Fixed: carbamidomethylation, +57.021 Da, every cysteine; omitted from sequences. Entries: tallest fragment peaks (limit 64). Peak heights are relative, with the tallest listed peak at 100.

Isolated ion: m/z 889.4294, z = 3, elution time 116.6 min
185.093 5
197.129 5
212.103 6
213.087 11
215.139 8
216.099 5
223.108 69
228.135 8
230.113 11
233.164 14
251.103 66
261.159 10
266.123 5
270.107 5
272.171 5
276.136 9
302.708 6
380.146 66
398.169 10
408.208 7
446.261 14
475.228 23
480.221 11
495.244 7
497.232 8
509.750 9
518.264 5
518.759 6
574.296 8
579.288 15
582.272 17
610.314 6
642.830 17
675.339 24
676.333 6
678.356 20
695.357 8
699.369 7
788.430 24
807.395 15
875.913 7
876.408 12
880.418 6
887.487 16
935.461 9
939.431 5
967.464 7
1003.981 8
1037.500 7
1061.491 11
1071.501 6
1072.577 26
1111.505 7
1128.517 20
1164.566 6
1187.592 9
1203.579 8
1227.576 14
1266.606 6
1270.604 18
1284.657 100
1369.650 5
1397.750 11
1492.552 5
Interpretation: HQDVVVEQTQFQVGDNFISSSSSK
Certainty: 99%
Not ruled out: none
Elemental formula: C114H176N32O42
Error: +1.6 ppm
Backbone bonds with an ion: 15 of 23
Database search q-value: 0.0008
Protein match: ZM domain-containing protein (hpo-34, K8FDY0)
Protein positions: 533-556
Precursor neutral mass: 2665.266 Da
Stretches of unproven order: H1-Q2, D3-V4, F11-Q12, D15-F17, S21-K24
Annotation:
b2: 266.123
y4: 408.208
b4: 480.221
y5: 495.244
b9-H2O++: 509.750
b9++: 518.759
b5: 579.288
y6: 582.272
b6: 678.356
y7: 695.357
b7: 807.395
b8: 935.461
y9-NH3: 939.431
y10: 1071.501
y11: 1128.517
b10: 1164.566
y12: 1227.576
Likely interfering peptide: SYELPDGQVITVGNER, charge 2, m/z 888.94; its peaks: b2 251.103, b3 380.146, y4 475.228, y5 574.296, y6 675.339, y7 788.430, y10 1072.577, y12 1284.657

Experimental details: Organisms in this study: Caenorhabditis elegans and Homo sapiens. For digestion, trypsin was used. Instrument used: Q Exactive HF. Fragmentation used: HCD.